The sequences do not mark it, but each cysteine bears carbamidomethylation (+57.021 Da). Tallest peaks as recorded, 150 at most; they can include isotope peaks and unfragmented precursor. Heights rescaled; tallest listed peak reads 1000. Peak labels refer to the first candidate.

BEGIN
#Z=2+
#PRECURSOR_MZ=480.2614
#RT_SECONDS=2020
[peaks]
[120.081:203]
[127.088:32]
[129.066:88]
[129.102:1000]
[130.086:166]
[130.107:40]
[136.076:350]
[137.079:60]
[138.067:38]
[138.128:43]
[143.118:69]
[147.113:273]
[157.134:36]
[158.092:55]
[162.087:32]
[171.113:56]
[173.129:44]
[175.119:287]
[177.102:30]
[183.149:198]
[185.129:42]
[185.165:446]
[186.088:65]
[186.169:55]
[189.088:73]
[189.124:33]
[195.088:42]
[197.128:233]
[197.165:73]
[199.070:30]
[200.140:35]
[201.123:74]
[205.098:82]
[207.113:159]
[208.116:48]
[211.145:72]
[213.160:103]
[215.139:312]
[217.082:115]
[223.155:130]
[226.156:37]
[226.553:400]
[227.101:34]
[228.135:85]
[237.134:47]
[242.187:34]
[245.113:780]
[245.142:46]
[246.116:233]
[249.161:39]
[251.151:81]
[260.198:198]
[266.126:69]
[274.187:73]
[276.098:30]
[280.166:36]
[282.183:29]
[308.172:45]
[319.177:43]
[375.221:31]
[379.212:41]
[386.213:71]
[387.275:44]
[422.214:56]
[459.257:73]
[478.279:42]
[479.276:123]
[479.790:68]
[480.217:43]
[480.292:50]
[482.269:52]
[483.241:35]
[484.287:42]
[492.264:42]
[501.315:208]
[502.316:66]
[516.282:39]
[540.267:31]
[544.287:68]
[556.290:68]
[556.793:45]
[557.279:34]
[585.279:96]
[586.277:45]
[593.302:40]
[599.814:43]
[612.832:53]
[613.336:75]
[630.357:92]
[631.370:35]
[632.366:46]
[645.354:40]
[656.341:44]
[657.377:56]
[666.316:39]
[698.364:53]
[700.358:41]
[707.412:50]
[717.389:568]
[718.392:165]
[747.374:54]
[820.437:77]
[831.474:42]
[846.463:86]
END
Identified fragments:
175.119  y1 +R
274.187  y2 +V
387.275  y3 +I
501.315  y4 +N
630.357  y5 +E
717.389  y6 +S
158.092  y1-NH3
484.287  y4-NH3
613.336  y5-NH3
700.358  y6-NH3
215.139  a2
502.316  y4 M+1
718.392  y6 M+1
Best match: EISENIVR
Estimated probability: 99%
Modified residues: none
Cleavages seen: 6 of 7
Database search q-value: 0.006
From protein: L-lactate dehydrogenase (ldh, H9UDA3)
Organism: Fervidobacterium pennivorans
Order not shown by the fragments: E1-I2
Likely interfering peptide: HIGNYLLK (2+), giving y1 147.113, b2 251.151, y2 260.198, b3 308.172, b4 422.214, b5 585.279, b6 698.364, y6 707.412

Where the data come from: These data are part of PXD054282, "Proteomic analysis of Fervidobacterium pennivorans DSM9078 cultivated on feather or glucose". The sample derives from Fervidobacterium pennivorans DSM 9078. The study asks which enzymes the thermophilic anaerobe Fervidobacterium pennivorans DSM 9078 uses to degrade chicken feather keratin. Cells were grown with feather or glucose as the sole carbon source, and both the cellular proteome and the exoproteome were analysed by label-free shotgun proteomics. Conditions of this sample: strain: DSM 9078; genome: CP003260. The protease here was trypsin. The instrument was Orbitrap Exploris 480.